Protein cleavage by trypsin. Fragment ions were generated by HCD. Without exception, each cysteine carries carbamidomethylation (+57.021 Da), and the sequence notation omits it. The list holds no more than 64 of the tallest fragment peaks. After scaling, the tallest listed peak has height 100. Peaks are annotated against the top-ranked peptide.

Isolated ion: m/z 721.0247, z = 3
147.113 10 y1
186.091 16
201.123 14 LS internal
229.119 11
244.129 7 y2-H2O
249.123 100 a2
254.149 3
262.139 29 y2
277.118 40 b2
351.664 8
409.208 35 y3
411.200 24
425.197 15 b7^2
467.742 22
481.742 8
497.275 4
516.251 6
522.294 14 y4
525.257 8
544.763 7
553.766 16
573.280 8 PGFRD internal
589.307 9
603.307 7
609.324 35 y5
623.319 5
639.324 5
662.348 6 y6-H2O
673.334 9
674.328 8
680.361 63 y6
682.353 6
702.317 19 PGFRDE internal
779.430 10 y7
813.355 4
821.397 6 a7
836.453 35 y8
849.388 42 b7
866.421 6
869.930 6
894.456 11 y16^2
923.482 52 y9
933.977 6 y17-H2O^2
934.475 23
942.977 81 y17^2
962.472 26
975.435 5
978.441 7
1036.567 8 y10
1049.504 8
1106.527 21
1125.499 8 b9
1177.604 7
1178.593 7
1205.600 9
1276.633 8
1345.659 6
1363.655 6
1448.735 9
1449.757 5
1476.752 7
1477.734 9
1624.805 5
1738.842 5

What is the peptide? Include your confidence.
#1 FEPGFRDEFLSGVASLFDK (almost certain)